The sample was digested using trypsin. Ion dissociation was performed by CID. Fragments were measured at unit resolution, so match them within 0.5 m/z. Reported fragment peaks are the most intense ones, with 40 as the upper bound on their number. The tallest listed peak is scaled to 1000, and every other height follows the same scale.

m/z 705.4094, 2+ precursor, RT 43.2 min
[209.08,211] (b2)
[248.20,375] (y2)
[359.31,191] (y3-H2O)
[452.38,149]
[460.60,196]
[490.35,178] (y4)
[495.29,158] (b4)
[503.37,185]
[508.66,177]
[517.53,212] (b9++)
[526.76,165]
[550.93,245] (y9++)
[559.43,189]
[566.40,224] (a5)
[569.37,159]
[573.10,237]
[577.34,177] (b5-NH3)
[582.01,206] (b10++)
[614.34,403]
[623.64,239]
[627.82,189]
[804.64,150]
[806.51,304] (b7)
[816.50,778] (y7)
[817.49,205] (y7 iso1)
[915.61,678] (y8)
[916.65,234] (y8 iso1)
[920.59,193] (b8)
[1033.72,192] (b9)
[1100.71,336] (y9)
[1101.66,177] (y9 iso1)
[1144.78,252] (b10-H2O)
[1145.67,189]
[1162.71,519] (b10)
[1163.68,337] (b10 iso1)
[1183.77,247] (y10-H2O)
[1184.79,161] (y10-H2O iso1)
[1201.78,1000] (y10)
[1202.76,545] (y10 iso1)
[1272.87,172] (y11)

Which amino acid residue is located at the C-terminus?
Lysine (K).

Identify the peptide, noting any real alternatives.
- HATK[Carbamidomethyl]VIVNLETK | 0.90

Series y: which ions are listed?
y2, y4, y7, y8, y9, y10 and y11.

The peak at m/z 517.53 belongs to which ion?
Ion: b9++. m/z: 517.53. Corresponds to the first 9 residues (HATKVIVNL), charge 2+.

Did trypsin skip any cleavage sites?
Missed sites: 0.

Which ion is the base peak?
The signal at m/z 1201.78 corresponds to y10, namely the last 10 residues (TKVIVNLETK), charge 1+.